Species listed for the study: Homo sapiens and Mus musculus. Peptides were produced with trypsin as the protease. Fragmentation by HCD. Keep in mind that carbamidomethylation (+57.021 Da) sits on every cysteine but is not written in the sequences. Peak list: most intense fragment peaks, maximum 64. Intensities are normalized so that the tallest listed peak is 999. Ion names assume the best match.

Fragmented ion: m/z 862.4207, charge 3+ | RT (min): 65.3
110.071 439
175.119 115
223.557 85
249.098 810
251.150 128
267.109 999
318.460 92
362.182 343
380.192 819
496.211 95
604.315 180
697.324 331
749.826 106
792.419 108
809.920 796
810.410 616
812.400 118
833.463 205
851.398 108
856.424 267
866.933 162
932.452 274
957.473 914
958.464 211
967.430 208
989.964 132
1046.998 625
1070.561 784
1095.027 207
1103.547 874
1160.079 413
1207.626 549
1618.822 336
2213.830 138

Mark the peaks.
175.119 → y1
697.324 → y6
810.410 → y7
957.473 → y8
1070.561 → y9
1207.626 → y10
604.315 → y10^2+
1618.822 → y14
809.920 → y14^2+
866.933 → y15^2+
932.452 → y16^2+
989.964 → y17^2+
1046.998 → y18^2+
1103.547 → y19^2+
1160.079 → y20^2+
267.109 → b2
380.192 → b3
967.430 → b8
1095.027 → y19-17^2+
249.098 → b2-18
362.182 → b3-18
856.424 → precursor-18^3+
251.150 → int(HI)
110.071 → immonium H

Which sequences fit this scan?
Q(+0.98)HILNDMNPSNLHLFISAYNSR
Confidence: 0.99
Competing matches: nothing close

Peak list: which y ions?
y1, y6, y7, y8, y9, y10, y14, y15, y16, y17, y18, y19 and y20.

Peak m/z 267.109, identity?
The signal at m/z 267.109 is annotated b2: the first 2 residues (QH), charge 1+.